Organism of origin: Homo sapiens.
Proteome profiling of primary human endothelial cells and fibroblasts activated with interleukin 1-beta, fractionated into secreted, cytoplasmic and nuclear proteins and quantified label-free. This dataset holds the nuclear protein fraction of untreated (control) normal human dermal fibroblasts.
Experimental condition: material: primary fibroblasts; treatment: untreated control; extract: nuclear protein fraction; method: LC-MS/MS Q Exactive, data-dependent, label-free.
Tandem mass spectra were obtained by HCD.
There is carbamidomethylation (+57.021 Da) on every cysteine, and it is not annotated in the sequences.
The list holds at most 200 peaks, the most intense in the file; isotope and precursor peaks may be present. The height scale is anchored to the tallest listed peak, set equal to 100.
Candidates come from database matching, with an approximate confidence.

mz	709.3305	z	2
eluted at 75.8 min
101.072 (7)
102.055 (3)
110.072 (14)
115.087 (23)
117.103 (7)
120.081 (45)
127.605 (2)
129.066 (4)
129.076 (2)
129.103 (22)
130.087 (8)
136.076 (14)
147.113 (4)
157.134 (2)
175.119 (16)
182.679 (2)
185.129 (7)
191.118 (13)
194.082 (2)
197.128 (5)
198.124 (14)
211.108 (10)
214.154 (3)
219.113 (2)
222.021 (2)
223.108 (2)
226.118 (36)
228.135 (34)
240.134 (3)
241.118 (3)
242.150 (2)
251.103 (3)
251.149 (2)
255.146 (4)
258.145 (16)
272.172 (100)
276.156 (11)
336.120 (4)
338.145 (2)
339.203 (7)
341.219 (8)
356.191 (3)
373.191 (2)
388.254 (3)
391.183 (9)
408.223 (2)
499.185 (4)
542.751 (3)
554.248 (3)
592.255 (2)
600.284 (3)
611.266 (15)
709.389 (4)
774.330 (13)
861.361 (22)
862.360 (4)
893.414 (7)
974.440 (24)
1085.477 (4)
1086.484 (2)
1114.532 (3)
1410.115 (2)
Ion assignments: 147.113: y(1); 276.156: y(2); 391.183: y(3); 554.248: y(4); 611.266: y(5); 774.330: y(6); 861.361: y(7); 974.440: y(8); 600.284: y(10)^2+; 219.113: b(2); 129.103: y(1)-18; 130.087: y(1)-17; 258.145: y(2)-18; 1085.477: y(9)-17; 542.751: y(9)-18^2+; 191.118: a(2); 336.120: internal-GYD; 339.203: internal-PQL; 499.185: internal-YGYD; 101.072: imm Q; 102.055: imm E; 120.081: imm F; 136.076: imm Y; 862.360: y(7) 13C; 1086.484: y(9)-17 13C
Peptide call: FAPQLSYGYDEK - strong, 90%
Modifications: none
Theoretical neutral mass: 1416.6561 Da
Error: -6.8 ppm
Intensity explained: 43%
Taxon: Homo sapiens
Precursor neutral mass: 1416.646 Da
Order taken from the database: F1-A2, P3-Q4